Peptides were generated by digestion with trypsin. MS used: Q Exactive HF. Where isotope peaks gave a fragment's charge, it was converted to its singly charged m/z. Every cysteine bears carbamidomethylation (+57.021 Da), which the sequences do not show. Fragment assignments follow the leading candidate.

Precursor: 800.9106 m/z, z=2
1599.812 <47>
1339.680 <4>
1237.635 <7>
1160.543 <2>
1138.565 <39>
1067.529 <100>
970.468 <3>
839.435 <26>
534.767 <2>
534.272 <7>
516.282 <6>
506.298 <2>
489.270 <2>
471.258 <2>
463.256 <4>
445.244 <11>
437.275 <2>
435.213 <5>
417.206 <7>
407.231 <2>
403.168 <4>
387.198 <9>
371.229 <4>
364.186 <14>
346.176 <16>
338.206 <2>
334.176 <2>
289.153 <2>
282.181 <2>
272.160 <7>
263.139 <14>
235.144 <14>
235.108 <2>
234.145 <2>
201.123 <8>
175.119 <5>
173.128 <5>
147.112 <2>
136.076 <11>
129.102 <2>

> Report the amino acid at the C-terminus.
Arginine, R.

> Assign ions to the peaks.
| m/z | ion |
|---|---|
| 175.119 | y1 |
| 387.198 | y3 |
| 839.435 | y7 |
| 970.468 | y8 |
| 1067.529 | y9 |
| 534.272 | y9++ |
| 1138.565 | y10 |
| 1237.635 | y11 |
| 263.139 | b2 |
| 364.186 | b3 |
| 463.256 | b4 |
| 346.176 | b3-H2O |
| 445.244 | b4-H2O |
| 516.282 | b5-H2O |
| 235.144 | a2 |
| 173.128 | int(VT-CO) |
| 201.123 | int(VT) |
| 272.160 | int(TVA) |
| 371.229 | int(VTVA) |
| 136.076 | imm Y |

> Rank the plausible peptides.
YVTVAPMPQNIPDR (almost certain, 99%)

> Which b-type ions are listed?
b2, b3 and b4.

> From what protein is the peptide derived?
Dentin sialophosphoprotein-like protein (F13G24.180, Q9SD86), residues 1482 to 1495; it is shared, with other genes numbering 4.